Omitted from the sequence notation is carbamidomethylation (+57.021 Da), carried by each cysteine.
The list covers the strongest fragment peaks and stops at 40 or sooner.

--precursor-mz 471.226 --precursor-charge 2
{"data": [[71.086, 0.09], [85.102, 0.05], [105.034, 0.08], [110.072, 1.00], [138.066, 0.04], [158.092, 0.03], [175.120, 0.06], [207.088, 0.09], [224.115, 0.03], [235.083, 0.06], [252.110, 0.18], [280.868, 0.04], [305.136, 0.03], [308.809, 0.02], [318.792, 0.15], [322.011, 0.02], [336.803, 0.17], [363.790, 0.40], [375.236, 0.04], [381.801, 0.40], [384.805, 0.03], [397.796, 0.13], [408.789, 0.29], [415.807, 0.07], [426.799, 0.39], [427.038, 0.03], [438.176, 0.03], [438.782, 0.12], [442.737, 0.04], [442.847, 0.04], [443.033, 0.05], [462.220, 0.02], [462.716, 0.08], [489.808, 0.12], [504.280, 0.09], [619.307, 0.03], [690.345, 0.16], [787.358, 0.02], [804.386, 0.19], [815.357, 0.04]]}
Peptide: HNADELSR
How sure: 0.99
Other contenders: none found
Modified residues: none
Monoisotopic mass: 940.4363 Da
Backbone bonds with an ion: 6 of 7
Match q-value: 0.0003
Measured neutral mass: 940.437 Da
Residues the ladder does not order: L6-S7
Peaks accounted for:
  110.072 immonium H
  158.092 y1-NH3
  175.120 y1
  224.115 a2
  235.083 b2-NH3
  252.110 b2
  305.136 b3-H2O
  375.236 y3
  438.176 b4
  462.220 precursor-H2O(2+)
  462.716 precursor-NH3(2+)
  504.280 y4
  619.307 y5
  690.345 y6
  787.358 y7-NH3
  804.386 y7

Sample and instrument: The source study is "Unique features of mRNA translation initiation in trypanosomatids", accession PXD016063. Species in the dataset: Leishmania tarentolae and Trypanosoma cruzi strain CL Brener. Proteins precipitated with ammonium acetate in methanol, trypsin digested, analysed by nanoLC-MS/MS on a Q Exactive Plus with EASY-nLC 1000. The digesting enzyme was trypsin.